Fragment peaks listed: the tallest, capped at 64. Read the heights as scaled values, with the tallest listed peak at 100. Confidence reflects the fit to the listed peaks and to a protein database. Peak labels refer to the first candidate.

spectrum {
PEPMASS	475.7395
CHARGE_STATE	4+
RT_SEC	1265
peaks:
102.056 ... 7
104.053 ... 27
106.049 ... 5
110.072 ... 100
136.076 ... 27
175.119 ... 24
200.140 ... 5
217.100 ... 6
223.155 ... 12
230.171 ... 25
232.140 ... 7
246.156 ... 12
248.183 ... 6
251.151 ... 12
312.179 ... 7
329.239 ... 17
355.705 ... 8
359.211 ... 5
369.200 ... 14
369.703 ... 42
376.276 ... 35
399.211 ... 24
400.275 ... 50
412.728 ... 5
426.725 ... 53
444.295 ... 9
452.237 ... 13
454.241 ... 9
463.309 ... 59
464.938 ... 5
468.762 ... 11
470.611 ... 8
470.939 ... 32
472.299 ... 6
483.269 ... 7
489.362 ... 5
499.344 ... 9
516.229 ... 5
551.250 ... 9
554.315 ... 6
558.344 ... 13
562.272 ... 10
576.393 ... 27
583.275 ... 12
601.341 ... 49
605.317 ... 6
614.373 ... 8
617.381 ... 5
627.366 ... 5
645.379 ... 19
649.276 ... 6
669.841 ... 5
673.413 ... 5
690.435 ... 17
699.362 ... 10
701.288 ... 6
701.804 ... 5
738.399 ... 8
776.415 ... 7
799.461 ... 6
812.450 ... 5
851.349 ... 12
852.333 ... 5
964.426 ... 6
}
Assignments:
- 175.119: y1 +R
- 312.179: y2 +H
- 399.211: y3 +S
- 562.272: y4 +Y
- 851.349: y6 +C[+57.0215]E
- 964.426: y7 +I
- 551.250: y8^2+ +H
- 329.239: b1 +[+229.1629]-V
- 400.275: b2 +A
- 499.344: b3 +V
- 614.373: b4 +D
- 799.461: b6 +GQ
- 468.762: b7^2+ +H
- 605.317: b9^2+ +IC[+57.0215]
- 669.841: b10^2+ +E
- 102.056: E immonium
- 110.072: H immonium
- 136.076: Y immonium
- 230.171: whole tag
Peptide candidates:
#1 [+229.1629]-VAVDGQHIC[+57.0215]EYSHR 99%
Mods: a TMT 6/10/11-plex tag on the N-terminus and carbamidomethylation on C9
Explained intensity: 37%
Bonds covered: 12 of 13
Species: Rattus norvegicus
Observed mass: 1898.929 Da
Order not shown by the fragments: G5-Q6
Likely co-fragmented peptide: [+229.1629]-EIEHNLSK[+229.1629] (3+), giving y1 376.276, y2 463.309, b2 472.299, y3 576.393, b3 601.341, y4 690.435, b4 738.399

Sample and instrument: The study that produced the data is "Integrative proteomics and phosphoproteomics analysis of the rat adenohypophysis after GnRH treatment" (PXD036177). The sample originates from Rattus norvegicus. The digestion used trypsin. Tandem mass spectra were obtained on Q Exactive HF by means of HCD fragmentation.